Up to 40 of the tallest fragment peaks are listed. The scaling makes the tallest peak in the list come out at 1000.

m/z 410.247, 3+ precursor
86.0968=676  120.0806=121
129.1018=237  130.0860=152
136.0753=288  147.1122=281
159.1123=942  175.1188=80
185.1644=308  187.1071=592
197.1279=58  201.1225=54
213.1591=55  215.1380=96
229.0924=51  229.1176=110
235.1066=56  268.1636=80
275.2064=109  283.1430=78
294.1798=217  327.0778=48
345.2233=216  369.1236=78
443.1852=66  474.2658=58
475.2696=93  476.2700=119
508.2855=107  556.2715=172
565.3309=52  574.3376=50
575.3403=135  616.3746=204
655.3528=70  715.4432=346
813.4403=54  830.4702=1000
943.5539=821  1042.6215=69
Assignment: VSVIDVNNIKK
How sure: 99%
Mods: none; Chemical formula: C54H97N15O17; Calculated monoisotopic mass: 1227.7187 Da; Share of listed intensity explained: 75%; Backbone bonds with an ion: 8 of 10; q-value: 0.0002; Protein: Ppx/GppA phosphatase family protein (SAMN05444388_10119, A0A1M5FMY7); Measured neutral mass: 1227.719 Da
Annotation: 830.4702 is y7 | 159.1123 is a2 | 943.5539 is y8 | 86.0968 is immonium L/I | 187.1071 is b2 | 715.4432 is y6 | 185.1644 is int(VI-CO) | 147.1122 is y1 | 129.1018 is y1-H2O | 616.3746 is y5 | 130.0860 is y1-NH3 | 229.1176 is int(ID) | 275.2064 is y2 | 268.1636 is b3-H2O | 1042.6215 is y9 | 443.1852 is int(DVNN) | 213.1591 is int(VI) | 813.4403 is y7-NH3 | 201.1225 is int(ID-CO) | 565.3309 is y10^2 | 229.0924 is int(NN)

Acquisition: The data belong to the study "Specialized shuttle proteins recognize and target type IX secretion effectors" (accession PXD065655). Source species: Flavobacterium johnsoniae. Sample details: strain: CJ1827 (streptomycin-resistant derivative of ATCC 17061); material: cell lysate; medium: Casitone Yeast Extract (CYE); extract: anti-GFP co-immunoprecipitation after DSSO cross-linking. Protease: trypsin. Note that the instrument was Q Exactive Plus. The software merged each recognised isotope cluster into one peak at charge 1.